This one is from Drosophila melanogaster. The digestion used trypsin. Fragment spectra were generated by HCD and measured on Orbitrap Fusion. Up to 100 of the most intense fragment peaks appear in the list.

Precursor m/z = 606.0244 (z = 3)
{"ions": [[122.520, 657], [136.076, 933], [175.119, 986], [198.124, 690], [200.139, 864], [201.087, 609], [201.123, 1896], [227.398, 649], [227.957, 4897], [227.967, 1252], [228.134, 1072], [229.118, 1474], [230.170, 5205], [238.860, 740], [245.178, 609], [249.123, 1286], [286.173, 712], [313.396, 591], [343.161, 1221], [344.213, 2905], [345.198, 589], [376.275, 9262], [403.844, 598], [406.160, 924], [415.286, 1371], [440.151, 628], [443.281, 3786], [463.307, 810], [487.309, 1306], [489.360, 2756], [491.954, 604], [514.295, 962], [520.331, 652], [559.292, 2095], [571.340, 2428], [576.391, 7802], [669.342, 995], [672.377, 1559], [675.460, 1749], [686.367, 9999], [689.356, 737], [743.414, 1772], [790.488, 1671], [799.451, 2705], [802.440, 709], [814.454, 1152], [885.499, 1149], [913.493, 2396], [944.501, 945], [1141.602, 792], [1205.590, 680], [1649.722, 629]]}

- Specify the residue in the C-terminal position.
  That is lysine (K).

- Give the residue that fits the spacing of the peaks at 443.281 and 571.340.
  It works out to 128.059, which fits glutamine (Q) (residue mass 128.059).

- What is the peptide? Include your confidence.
  [TMT6plex]-NVQDLNLDVSLK[TMT6plex] 99%

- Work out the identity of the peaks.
  376.28 y1; 489.36 y2; 576.39 y3; 675.46 y4; 790.49 y5; 344.21 b1; 443.28 b2; 571.34 b3; 686.37 b4; 799.45 b5; 913.49 b6; 1141.60 b8; 669.34 b4-NH3; 415.29 a2; 885.50 a6; 200.14 internal VQ-CO; 201.12 internal SL; 228.13 internal VQ; 229.12 internal DL; 343.16 internal VQD; 230.17 cleaved tag

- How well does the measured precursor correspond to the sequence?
  The theoretical m/z is 606.0242, which gives an error of +0.3 ppm.

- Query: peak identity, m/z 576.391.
  Peak at m/z 576.391, assigned y3: the last 3 residues (SLK), charge 1+.

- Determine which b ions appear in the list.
  b1, b2, b3, b4, b5, b6 and b8.